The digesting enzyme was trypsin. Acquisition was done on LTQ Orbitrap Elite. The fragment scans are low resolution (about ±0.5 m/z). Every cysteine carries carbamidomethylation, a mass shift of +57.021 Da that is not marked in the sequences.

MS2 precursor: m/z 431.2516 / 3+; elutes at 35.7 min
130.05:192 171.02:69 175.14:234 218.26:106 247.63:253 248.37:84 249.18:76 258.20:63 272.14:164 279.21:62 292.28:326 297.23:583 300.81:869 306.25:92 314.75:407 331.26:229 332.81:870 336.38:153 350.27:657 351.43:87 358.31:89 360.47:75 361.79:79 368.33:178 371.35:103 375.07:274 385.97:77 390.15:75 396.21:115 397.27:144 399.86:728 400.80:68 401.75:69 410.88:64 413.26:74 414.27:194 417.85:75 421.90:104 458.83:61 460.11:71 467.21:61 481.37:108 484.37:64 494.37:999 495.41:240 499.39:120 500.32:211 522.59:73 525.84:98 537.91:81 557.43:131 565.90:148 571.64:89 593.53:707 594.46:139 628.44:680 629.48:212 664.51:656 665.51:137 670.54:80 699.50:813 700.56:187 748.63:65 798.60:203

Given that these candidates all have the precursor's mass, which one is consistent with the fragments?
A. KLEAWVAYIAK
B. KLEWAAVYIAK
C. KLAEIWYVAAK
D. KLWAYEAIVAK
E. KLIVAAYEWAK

Option B.

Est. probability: 99%
Assignments: y2 218.26, b4²⁺ 279.21, y5²⁺ 297.23, b5²⁺ 314.75, y3 331.26, y6²⁺ 332.81, b6²⁺ 350.27, y7²⁺ 368.33, b3 371.35, b7²⁺ 399.86, b8²⁺ 481.37, y4 494.37, y4 13C 495.41, y9²⁺ 525.84, b9²⁺ 537.91, b4 557.43, y5 593.53, y5 13C 594.46, b5 628.44, b5 13C 629.48, y6 664.51, y6 13C 665.51, b6 699.50, b6 13C 700.56, b7 798.60